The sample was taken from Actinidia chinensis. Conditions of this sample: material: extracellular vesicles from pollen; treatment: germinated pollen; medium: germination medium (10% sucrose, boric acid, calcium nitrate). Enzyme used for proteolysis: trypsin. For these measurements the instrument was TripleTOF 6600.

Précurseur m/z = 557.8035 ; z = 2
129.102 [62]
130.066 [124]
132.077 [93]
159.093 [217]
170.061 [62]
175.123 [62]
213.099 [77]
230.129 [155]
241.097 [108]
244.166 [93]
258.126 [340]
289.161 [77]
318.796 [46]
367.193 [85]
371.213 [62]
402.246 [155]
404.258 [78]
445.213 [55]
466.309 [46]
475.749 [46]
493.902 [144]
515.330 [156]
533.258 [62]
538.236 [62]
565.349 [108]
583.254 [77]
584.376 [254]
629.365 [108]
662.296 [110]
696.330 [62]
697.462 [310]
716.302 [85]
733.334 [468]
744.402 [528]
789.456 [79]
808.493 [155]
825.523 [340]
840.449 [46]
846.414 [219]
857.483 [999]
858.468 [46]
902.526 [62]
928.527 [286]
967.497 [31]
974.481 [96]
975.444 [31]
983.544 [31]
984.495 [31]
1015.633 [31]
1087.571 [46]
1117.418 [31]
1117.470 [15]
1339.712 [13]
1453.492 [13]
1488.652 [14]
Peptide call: WAIDNILNR, 99%
PTMs: none
Chemical formula: C50H79N15O14
Calculated mass: 1113.5931 Da
Mass error: -0.6 ppm
Explained intensity: 45%
Bond coverage: 7 of 8
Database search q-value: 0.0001
Neutral mass: 1113.592 Da
Interpreted peaks:
  159.09 Imm-W
  230.13 a2
  258.13 b2
  289.16 y2
  371.21 b3
  402.25 y3
  515.33 y4
  583.25 b5-NH3
  629.37 y5
  696.33 b6-NH3
  744.40 y6
  840.45 y7-NH3
  857.48 y7
  928.53 y8